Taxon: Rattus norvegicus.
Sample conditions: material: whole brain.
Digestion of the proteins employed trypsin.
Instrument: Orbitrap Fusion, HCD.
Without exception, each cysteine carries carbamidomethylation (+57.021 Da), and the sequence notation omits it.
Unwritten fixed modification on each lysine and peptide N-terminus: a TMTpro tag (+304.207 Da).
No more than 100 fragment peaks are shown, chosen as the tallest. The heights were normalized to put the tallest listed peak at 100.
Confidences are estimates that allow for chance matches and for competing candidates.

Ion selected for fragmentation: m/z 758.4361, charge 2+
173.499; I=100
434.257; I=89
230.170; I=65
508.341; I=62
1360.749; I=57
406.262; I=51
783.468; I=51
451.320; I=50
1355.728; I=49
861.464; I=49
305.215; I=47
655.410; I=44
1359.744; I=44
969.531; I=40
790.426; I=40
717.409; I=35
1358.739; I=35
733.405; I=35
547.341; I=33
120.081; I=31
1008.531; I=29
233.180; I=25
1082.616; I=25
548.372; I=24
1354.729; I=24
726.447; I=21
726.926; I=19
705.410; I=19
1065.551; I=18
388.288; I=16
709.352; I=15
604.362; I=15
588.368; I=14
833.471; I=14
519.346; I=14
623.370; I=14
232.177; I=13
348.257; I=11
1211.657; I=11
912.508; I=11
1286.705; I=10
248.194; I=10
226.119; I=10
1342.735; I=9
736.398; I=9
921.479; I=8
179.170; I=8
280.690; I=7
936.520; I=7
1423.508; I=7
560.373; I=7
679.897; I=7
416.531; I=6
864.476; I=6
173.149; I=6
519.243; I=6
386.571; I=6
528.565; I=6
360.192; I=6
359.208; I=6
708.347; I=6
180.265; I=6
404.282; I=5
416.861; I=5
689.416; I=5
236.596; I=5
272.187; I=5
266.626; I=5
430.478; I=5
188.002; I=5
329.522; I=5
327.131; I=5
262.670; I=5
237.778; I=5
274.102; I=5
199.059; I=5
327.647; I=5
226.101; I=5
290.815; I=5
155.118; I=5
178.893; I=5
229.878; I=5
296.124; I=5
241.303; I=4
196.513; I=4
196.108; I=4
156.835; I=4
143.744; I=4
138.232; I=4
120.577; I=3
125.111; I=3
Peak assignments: 434.257 -> b1; 508.341 -> y2; 406.262 -> a1; 783.468 -> y5; 451.320 -> y1; 861.464 -> b6; 305.215 -> cleaved tag; 655.410 -> y3; 969.531 -> y7; 790.426 -> b5; 733.405 -> b4; 547.341 -> b2; 120.081 -> imm F; 1008.531 -> b7; 1082.616 -> y8; 726.447 -> y4; 705.410 -> a4; 1065.551 -> b8; 604.362 -> b3; 833.471 -> a6; 519.346 -> a2; 912.508 -> y6
Call: ELGEGAFGK
How sure: near certain, 99%
Close rivals: none
Mods: only the fixed ones; Bonds covered: 8 of 8; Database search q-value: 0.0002